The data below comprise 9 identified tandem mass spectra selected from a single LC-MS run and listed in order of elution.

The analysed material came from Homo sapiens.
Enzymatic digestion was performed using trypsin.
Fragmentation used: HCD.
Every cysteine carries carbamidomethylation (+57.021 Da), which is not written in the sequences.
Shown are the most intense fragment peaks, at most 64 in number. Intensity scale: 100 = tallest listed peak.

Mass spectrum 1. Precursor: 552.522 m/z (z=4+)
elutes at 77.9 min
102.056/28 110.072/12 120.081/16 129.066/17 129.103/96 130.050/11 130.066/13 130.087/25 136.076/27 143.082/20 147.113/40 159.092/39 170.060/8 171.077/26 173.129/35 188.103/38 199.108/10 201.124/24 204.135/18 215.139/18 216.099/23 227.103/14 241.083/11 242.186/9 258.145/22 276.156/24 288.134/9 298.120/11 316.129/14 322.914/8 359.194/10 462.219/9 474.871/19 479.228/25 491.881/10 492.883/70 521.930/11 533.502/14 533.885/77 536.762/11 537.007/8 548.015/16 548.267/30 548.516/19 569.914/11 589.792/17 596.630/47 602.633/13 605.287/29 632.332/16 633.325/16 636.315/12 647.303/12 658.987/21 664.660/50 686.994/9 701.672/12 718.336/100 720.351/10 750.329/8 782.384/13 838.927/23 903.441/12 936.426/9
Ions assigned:
immonium E: 102.056
immonium H: 110.072
y1-H2O: 129.103
y1-NH3: 130.087
immonium Y: 136.076
y1: 147.113
immonium W: 159.092
a2: 188.103
internal-PE-CO: 199.108
b2: 216.099
internal-PE: 227.103
internal-LK: 242.186
y2-H2O: 258.145
y2: 276.156
internal-TW: 288.134
internal-WE-H2O: 298.120
internal-WE: 316.129
y4: 462.219
y11+++: 479.228
y12+++: 521.930
parent-H2O++++: 548.015
parent-NH3++++: 548.267
parent-NH3++++ 13C: 548.516
y14+++: 602.633
y9++: 605.287
y15+++: 664.660
y11++: 718.336
y12++: 782.384
y13++: 838.927
y14++: 903.441
Likeliest peptide: NTWELKPEYRHYQGEEK
Probability: 99%

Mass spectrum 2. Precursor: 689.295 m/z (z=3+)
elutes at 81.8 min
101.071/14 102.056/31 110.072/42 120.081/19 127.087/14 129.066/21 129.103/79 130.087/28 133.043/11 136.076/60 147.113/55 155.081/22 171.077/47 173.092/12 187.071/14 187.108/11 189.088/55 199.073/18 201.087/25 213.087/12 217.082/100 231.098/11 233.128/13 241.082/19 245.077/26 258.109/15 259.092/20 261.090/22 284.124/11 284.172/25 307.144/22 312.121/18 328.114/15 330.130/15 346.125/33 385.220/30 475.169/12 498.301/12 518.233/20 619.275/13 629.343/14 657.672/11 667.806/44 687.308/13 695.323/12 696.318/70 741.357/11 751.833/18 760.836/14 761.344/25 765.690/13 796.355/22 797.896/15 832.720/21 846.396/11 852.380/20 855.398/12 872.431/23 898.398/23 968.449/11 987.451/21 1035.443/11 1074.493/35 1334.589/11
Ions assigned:
immonium E: 102.056
immonium H: 110.072
internal-GP-CO: 127.087
y1-H2O: 129.103
y1-NH3: 130.087
immonium Y: 136.076
y1: 147.113
internal-GP: 155.081
internal-EA-CO: 173.092
internal-EG: 187.071
a2: 189.088
b2-H2O: 199.073
internal-EA: 201.087
b2: 217.082
internal-EE-CO: 231.098
internal-EE-H2O: 241.082
internal-DE: 245.077
internal-AEG: 258.109
internal-EE: 259.092
internal-EM: 261.090
internal-EGP: 284.124
y2: 284.172
internal-EEA-H2O: 312.121
b3-H2O: 328.114
internal-EEA: 330.130
b3: 346.125
y3: 385.220
b4: 475.169
y4: 498.301
y10++: 619.275
y5: 629.343
y11++: 667.806
y12-H2O++: 687.308
y12++: 696.318
y6-NH3: 741.357
y13-H2O++: 751.833
y13++: 760.836
y13++ 13C: 761.344
y14++: 796.355
y7-NH3: 855.398
y7: 872.431
y8: 987.451
y9: 1074.493
y11: 1334.589
Likeliest peptide: TDEEAEGPYSDNEMLTHK
Probability: 99%

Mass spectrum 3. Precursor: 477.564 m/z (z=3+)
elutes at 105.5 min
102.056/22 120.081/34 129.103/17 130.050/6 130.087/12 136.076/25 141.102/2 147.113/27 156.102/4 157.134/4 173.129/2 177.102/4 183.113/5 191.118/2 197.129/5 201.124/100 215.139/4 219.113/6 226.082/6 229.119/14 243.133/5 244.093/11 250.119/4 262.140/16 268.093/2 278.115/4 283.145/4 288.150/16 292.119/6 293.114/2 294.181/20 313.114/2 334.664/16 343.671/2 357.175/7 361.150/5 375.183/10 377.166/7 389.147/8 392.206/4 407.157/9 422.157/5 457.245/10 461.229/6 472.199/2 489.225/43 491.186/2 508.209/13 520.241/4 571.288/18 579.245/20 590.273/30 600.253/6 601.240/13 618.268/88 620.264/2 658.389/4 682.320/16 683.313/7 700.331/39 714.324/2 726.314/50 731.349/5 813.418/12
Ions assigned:
immonium E: 102.056
immonium F: 120.081
y1-H2O: 129.103
y1-NH3: 130.087
immonium Y: 136.076
y1: 147.113
internal-EL-CO: 215.139
internal-NE-H2O: 226.082
internal-EL: 243.133
internal-NE: 244.093
internal-NY-CO: 250.119
internal-NY: 278.115
b2: 288.150
y2: 294.181
b3-H2O: 357.175
b3: 375.183
internal-ENY-H2O: 389.147
internal-ENY: 407.157
y3: 457.245
a4: 461.229
b4-NH3: 472.199
b4: 489.225
y8-NH3++: 520.241
y4: 571.288
a5: 590.273
b5-H2O: 600.253
b5-NH3: 601.240
b5: 618.268
y5-H2O: 682.320
y5: 700.331
b6-NH3: 714.324
b6: 731.349
y6: 813.418
Likeliest peptide: RMSNELENYFK
Probability: 99%

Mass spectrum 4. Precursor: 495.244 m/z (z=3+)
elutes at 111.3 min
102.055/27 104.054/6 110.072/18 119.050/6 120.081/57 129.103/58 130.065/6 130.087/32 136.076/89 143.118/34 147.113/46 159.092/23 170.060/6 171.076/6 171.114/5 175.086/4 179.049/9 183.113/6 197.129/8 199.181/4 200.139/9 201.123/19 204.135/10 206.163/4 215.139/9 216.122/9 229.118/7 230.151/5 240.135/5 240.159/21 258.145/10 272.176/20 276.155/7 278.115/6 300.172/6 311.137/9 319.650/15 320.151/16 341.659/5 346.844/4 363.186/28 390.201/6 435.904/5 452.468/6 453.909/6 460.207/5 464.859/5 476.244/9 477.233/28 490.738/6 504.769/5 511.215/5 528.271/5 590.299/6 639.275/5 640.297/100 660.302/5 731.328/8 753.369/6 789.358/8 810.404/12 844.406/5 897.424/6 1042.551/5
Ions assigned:
immonium E: 102.055
y1-H2O: 129.103
y1-NH3: 130.087
immonium Y: 136.076
internal-GI-CO: 143.118
y1: 147.113
immonium W: 159.092
internal-GI: 171.114
internal-ID-CO: 201.123
internal-ID: 229.118
y2-H2O: 258.145
a2: 272.176
y2: 276.155
internal-YN: 278.115
b2: 300.172
y3: 363.186
y4-NH3: 460.207
y4: 477.233
y9-H2O++: 490.738
y5: 640.297
b7: 731.328
y6: 753.369
y7: 810.404
b8: 844.406
y8: 897.424
Likeliest peptide: WIDATSGIYNSEK
Probability: 99%

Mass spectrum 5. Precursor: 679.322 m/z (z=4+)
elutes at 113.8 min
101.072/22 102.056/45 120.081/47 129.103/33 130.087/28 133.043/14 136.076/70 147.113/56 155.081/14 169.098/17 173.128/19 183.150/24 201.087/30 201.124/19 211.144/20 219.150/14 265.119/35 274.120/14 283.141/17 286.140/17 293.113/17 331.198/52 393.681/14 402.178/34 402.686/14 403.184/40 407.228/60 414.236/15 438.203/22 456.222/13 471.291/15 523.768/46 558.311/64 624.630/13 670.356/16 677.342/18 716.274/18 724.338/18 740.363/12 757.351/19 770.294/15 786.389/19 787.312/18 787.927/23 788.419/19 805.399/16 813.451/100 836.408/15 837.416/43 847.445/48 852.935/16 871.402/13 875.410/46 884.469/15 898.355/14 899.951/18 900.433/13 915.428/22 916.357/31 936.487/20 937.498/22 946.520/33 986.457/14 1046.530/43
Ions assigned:
a1: 101.072
immonium E: 102.056
y1-H2O: 129.103
y1-NH3: 130.087
immonium C(cam): 133.043
y1: 147.113
internal-PAN: 283.141
y3: 331.198
y8++: 407.228
b7: 716.274
b8-NH3: 770.294
b8: 787.312
y8: 813.451
y9: 884.469
b9-H2O: 898.355
y18++: 899.951
b9: 916.357
Likeliest peptide: QGAESDQAEPIICSSGAEAPANSLPSK
Probability: 90%

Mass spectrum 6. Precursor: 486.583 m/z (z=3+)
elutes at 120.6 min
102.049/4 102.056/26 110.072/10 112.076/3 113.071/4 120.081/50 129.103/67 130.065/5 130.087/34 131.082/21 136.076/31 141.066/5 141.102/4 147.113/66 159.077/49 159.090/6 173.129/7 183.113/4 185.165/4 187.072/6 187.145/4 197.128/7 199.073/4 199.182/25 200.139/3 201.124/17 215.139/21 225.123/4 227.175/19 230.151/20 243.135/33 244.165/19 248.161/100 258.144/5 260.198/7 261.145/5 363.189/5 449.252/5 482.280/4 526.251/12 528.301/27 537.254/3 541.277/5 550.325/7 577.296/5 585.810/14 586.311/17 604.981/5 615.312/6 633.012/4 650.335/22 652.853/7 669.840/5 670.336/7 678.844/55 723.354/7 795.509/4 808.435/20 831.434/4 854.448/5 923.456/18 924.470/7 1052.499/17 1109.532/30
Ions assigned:
immonium E: 102.056
immonium F: 120.081
y1-H2O: 129.103
y1-NH3: 130.087
a2: 131.082
immonium Y: 136.076
b2-H2O: 141.066
y1: 147.113
b2: 159.077
internal-GE: 187.072
internal-LI-CO: 199.182
internal-LI: 227.175
y2-H2O: 230.151
y2: 248.161
y3: 363.189
y4: 526.251
y8++: 528.301
y9-NH3++: 577.296
y9++: 585.810
y9++ 13C: 586.311
y10++: 650.335
y11-H2O++: 669.840
y11-NH3++: 670.336
y11++: 678.844
Likeliest peptide: TGEN(+0.98)FRLIYDTK
Probability: 99%

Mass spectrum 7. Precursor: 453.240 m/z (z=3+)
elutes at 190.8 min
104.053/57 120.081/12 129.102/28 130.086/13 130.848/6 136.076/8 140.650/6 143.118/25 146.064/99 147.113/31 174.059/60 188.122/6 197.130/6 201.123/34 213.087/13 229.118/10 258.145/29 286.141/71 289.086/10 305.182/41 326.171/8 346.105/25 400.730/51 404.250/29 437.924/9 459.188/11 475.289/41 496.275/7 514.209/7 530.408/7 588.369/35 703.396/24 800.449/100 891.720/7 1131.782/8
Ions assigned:
immonium M: 104.053
y1-H2O: 129.102
y1-NH3: 130.086
a1: 146.064
y1: 147.113
b1: 174.059
internal-VP: 197.130
internal-DI-CO: 201.123
internal-PD: 213.087
internal-DI: 229.118
internal-VGT: 258.145
internal-DGI: 286.141
b2: 289.086
y3: 305.182
internal-PDI: 326.171
b3: 346.105
y8++: 400.730
y4: 404.250
b4: 459.188
y5: 475.289
internal-PDIAV: 496.275
y6: 588.369
y7: 703.396
y8: 800.449
Likeliest peptide: (+42.01)-MDGIVPDIAVGTK
Probability: 99%

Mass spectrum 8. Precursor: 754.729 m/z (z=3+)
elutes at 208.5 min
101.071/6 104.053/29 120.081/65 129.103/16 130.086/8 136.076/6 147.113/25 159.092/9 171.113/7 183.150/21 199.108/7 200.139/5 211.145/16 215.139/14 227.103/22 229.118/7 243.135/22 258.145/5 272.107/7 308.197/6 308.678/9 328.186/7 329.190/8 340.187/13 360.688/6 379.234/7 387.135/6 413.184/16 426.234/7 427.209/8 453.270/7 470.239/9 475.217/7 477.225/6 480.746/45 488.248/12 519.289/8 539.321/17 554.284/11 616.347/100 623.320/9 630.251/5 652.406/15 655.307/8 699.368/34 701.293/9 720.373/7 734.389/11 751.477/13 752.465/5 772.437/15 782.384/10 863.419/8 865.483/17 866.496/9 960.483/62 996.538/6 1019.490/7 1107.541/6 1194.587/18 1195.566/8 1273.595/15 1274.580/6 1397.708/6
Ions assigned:
immonium Q: 101.071
immonium F: 120.081
y1-H2O: 129.103
y1-NH3: 130.086
y1: 147.113
immonium W: 159.092
a2: 215.139
b2: 243.135
y2-NH3: 258.145
internal-PIP: 308.197
y5++: 308.678
b3: 340.187
internal-PPLA: 379.234
internal-PEW: 413.184
b4: 453.270
internal-PPFQ: 470.239
y4: 519.289
y5: 616.347
internal-PIPEW: 623.320
y13++: 699.368
internal-PIPEWP: 720.373
y7: 772.437
y9: 1019.490
Likeliest peptide: LEPIPEWPPLASCGVPPFQK
Probability: 90%

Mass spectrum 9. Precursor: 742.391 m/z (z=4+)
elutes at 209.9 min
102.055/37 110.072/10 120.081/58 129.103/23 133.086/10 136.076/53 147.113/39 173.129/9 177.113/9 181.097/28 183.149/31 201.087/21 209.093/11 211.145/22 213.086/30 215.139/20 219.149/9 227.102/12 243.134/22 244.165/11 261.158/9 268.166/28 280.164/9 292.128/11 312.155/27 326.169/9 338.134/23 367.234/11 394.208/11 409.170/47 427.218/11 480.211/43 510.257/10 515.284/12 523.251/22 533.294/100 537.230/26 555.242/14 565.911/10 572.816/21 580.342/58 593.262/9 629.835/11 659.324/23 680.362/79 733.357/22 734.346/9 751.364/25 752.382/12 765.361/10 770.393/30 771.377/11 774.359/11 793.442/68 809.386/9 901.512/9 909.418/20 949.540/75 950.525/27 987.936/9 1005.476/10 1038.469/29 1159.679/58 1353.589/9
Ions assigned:
a1: 102.055
immonium F: 120.081
y1-H2O: 129.103
y1: 147.113
internal-PL-CO: 183.149
internal-EA: 201.087
b2-H2O: 209.093
internal-PL: 211.145
internal-TL: 215.139
b2: 227.102
internal-LE: 243.134
internal-LF: 261.158
internal-PLG: 268.166
b3-H2O: 338.134
internal-PLGV: 367.234
b4-H2O: 409.170
internal-EPTV: 427.218
b5-H2O: 480.211
y5-H2O: 515.284
internal-PEAAGP: 523.251
y5: 533.294
b6-H2O: 537.230
b6: 555.242
y11++: 580.342
y6: 680.362
b8-H2O: 733.357
b8: 751.364
y7: 793.442
b10: 909.418
y9: 949.540
b11: 1038.469
y11: 1159.679
Likeliest peptide: EPEAAGPVGTEPTVETLEPLGVLFPSTTK
Probability: 90%